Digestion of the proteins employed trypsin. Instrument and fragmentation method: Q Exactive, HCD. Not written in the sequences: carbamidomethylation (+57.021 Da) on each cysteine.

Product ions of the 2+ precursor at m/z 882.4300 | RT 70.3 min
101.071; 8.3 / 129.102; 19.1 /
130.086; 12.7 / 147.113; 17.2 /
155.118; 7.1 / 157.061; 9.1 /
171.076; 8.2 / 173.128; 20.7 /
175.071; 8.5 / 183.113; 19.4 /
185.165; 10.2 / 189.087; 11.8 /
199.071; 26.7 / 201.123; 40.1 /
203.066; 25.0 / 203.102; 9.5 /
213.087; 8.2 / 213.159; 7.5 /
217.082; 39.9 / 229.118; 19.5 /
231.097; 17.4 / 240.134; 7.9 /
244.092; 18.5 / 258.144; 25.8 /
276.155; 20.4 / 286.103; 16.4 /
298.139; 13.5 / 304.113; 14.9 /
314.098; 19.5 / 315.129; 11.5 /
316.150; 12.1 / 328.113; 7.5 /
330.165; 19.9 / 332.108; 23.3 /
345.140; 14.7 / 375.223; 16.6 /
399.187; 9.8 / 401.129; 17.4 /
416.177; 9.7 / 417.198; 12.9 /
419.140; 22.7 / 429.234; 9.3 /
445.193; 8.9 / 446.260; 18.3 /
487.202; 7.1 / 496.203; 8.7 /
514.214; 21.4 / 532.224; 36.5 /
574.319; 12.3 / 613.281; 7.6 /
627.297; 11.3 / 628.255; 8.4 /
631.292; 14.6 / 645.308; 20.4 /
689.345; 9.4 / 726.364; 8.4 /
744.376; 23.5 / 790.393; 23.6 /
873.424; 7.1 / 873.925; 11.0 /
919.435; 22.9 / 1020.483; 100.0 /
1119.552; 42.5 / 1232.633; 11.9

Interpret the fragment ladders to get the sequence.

The precursor at m/z 882.4300, charge 2+, has a neutral mass of 1762.845 Da.

With water plus a proton (19.018) as the starting point, the y ladder from the C-terminus reads:
y1 147.113: +128.095 = K
y2 276.155: +129.042 = E
y3 375.223: +99.068 = V
y4 446.260: +71.037 = A
y5 574.319: +128.059 = Q
y6 689.345: +115.026 = D
y7 790.393: +101.048 = T
y8 919.435: +129.042 = E
y9 1020.483: +101.048 = T
y10 1119.552: +99.069 = V
y11 1232.633: +113.081 = L/I
Interval from the last y ion to the full peptide (MH+): 531.22 = a gap that this step does not resolve

b series, reading in from the N-terminus, initial value a proton (1.007):
b2 201.123: +200.116 = a mass that would fit L/I + S, or T + V
b3 316.150: +115.027 = D
b4 417.198: +101.048 = T
b5 532.224: +115.026 = D
b6 645.308: +113.084 = L/I
b7 744.376: +99.068 = V

That gives {200.116}DTDLVTETDQAVEK; these steps do not settle the rest. L stands for leucine or isoleucine, which have the same mass.

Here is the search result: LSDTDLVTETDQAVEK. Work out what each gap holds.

The gap of 200.116 is LS, calculated 200.116.
The whole peptide comes to 1762.847 Da, against 1762.845 measured.

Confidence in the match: near certain, 99%
Fragment annotation: 1020.483 y9, 1119.552 y10, 201.123 b2, 217.082 DT internal, 532.224 b5, 199.071 DT-H2O internal, 258.144 y2-H2O, 203.066 SD internal, 790.393 y7, 744.376 b7, 332.108 DTD internal, 919.435 y8, 419.140 SDTD internal, 514.214 b5-H2O, 173.128 a2, 276.155 y2, 645.308 b6, 330.165 TDL internal, 229.118 DL internal, 314.098 DTD-H2O internal, 183.113 b2-H2O, 129.102 y1-H2O, 244.092 DQ internal, 446.260 y4, 231.097 TE internal, 147.113 y1, 375.223 y3, 286.103 SDT-H2O internal, 304.113 SDT internal, 345.140 TDQ internal, 298.139 b3-H2O, 417.198 b4, 130.086 y1-NH3, 574.319 y5, 316.150 b3, 1232.633 y11, 189.087 DT-CO internal, 315.129 DQA internal, 627.297 b6-H2O, 873.925 p-H2O^2 13C, 185.165 LV-CO internal, 399.187 b4-H2O, 416.177 TDQA internal, 203.102 TE-CO internal, 689.345 y6, 429.234 y4-NH3, 445.193 DTDL internal, 175.071 SD-CO internal, 726.364 b7-H2O, 101.071 immonium Q, 213.087 TE-H2O internal, 213.159 LV internal, 873.424 p-H2O^2